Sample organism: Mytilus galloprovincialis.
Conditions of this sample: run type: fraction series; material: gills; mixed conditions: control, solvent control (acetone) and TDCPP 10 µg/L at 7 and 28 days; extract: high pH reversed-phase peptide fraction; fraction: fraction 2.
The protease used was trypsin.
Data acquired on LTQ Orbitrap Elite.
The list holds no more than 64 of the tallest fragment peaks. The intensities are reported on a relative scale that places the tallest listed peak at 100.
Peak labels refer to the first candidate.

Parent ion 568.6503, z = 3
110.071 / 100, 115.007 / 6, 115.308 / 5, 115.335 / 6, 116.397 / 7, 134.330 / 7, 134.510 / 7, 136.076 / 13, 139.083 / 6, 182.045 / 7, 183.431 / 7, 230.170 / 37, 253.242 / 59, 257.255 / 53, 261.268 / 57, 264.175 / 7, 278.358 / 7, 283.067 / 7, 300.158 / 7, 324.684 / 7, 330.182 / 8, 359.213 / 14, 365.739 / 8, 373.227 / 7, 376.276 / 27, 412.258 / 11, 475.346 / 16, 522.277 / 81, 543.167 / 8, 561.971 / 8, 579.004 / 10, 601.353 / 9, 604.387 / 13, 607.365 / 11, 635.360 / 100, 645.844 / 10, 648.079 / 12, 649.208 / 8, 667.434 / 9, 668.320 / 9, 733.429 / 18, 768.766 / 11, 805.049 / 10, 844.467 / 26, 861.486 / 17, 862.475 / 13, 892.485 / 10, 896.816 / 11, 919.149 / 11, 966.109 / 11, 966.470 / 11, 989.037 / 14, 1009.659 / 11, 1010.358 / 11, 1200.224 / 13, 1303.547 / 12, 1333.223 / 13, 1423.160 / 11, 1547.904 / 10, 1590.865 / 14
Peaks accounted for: 376.276 is y(1) | 475.346 is y(2) | 604.387 is y(3) | 733.429 is y(4) | 861.486 is y(5) | 359.213 is b(1) | 522.277 is b(2) | 635.360 is b(3) | 844.467 is y(5)-17 | 607.365 is a(3) | 110.071 is immonium H | 136.076 is immonium Y | 230.170 is tag ion
Likeliest peptide: (tmt)-EYLHAQEEVK(tmt), probability 99%
Mods: a TMT 6/10/11-plex tag on the N-terminus and a TMT 6/10/11-plex tag on K10
Elemental formula: C71[13C]8H124N16[15N]2O23
Error: -0.3 ppm
Explained intensity: 45%
Bond coverage: 8 of 9
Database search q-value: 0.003
Taxon: Mytilus galloprovincialis